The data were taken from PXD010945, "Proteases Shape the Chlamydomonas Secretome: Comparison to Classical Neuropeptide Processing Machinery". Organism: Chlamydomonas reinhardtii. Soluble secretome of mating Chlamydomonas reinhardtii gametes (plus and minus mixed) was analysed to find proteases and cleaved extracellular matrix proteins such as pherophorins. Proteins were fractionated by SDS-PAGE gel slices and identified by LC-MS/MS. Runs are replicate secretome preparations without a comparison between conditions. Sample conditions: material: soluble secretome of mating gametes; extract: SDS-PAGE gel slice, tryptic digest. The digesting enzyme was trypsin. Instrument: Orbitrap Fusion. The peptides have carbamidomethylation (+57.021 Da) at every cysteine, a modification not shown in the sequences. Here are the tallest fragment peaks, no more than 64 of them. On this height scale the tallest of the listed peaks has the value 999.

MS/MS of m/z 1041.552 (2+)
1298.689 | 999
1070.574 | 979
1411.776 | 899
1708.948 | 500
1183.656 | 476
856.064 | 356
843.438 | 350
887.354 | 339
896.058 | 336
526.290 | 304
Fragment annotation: 526.290: int(PTVLD), 843.438: y8, 1070.574: y11, 1183.656: y12, 1298.689: y13, 1411.776: y14, 1708.948: y17
Candidate sequences:
#1 SAAGSPTVLDLGGIAAAWTAPR: 90%
Formula: C92H148N26O29
Calculated monoisotopic mass: 2081.0906 Da
Explained intensity: 81%
From protein: Protein kinase domain-containing protein (CHLRE_14g630750v5, A0A2K3CYN4)
Order taken from the database: S1-S5, P6-V8, G12-I14, A15-R22